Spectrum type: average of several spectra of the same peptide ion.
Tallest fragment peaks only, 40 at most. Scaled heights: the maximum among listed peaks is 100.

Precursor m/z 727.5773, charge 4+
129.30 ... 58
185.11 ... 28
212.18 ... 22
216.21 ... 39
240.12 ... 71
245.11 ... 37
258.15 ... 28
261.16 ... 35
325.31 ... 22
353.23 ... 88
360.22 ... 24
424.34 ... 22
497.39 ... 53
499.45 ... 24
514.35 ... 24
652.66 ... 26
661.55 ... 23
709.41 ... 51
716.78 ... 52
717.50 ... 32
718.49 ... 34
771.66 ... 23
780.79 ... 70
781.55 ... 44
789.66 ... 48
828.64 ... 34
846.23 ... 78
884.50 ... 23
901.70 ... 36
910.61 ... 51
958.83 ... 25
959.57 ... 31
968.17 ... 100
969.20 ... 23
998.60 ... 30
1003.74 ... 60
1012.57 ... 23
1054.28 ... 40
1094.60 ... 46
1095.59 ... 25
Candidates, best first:
* EQLADDETADELQQQVHEDTDHVNK (0.99)
Mods: none; Elemental formula: C118H183N35O51; Matched intensity: 49%; Bonds covered: 13 of 24; Order not shown by the fragments: E1-Q2, L3-E7, Q15-V16, H17-E18, D19-D21, N24-K25
Fragment annotation:
b2 258.15
y2 261.16
b3-18 353.23
y3 360.22
b4-18 424.34
y4 497.39
y11^2+ 661.55
y13^2+ 789.66
y7 828.64
y14^2+ 846.23
b8-18 or y23^3+ 884.50
y15^2+ 910.61
y16^2+ 968.17
y17^2+ 1003.74
y18^2+ 1054.28
y9 1094.60
y9 isotope 1095.59

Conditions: Species sampled: Zea mays. Fragmentation was carried out by HCD. Fragment masses are of low resolution, good to about 0.5 m/z.